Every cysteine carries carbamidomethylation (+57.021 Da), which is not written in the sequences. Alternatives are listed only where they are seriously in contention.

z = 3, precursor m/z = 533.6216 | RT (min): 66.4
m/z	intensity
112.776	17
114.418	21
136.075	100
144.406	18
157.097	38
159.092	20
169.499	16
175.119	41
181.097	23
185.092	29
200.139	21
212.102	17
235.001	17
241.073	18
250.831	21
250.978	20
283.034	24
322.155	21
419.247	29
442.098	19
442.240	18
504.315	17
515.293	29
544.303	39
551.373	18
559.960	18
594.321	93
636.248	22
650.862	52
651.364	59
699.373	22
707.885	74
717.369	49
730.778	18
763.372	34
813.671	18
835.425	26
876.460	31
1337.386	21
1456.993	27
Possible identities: {"SPNLTAEEERLALR": "90%"}
Formula: C67H115N21O24
Calculated monoisotopic mass: 1597.8424 Da
Error: +0.4 ppm
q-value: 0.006
Protein: Urocanate hydratase (UROC1, A0A671W113)
Protein positions: 40-53
Residues whose order the peaks leave open: S1-P2, T5-L13
Assigned peaks:
175.119 y1
594.321 y10^2+
650.862 y11^2+
707.885 y12^2+
185.092 b2
699.373 y12-17^2+
157.097 a2
651.364 y11^2+ 13C

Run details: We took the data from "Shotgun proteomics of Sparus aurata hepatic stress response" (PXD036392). organism=Sparus aurata. Recorded for this sample: material: liver; trial: net handling; time: 45 days. The proteins were cleaved with trypsin. The spectra were recorded on Q Exactive.